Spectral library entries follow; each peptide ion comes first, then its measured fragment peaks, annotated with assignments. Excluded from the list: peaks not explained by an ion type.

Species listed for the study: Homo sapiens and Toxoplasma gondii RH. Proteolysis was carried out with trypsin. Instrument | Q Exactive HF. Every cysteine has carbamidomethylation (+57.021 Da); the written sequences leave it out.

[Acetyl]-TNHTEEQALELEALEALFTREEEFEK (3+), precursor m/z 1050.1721
[120.081,5] "Imm-F", [243.134,7] "internal-LE", [314.172,5] "internal-ALE", [367.172,6] "a3", [395.168,6] "b3"
[423.226,6] "y3", [496.218,11] "b4", [533.747,17] "b9²⁺", [625.261,12] "b5", [754.304,13] "b6"
[882.352,22] "b7", [953.397,90] "b8", [1066.481,65] "b9", [1195.525,100] "b10", [1214.575,81] "y9"
[1327.645,94] "y10", [1398.695,75] "y11", [1527.736,58] "y12", [1640.821,92] "y13"
Confidence: 0.99

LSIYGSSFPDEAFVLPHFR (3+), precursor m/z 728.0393
[120.081,2] "Imm-F", [136.076,1] "Imm-Y", [173.129,1] "a2", [201.124,2] "b2", [213.087,1] "internal-PD"
[296.197,3] "b3-H2O", [342.131,3] "internal-PDE", [413.167,3] "internal-PDEA", [459.248,1] "y3", [539.274,3] "y4-NH3"
[556.300,32] "y4", [560.235,4] "internal-PDEAF", [659.304,3] "internal-PDEAFV", [664.347,5] "y11²⁺", [669.385,18] "y5"
[737.878,3] "y12²⁺", [768.455,22] "y6", [915.523,29] "y7", [986.561,21] "y8", [1115.603,17] "y9"
[1230.633,17] "y10", [1327.683,100] "y11"
Confidence: 0.99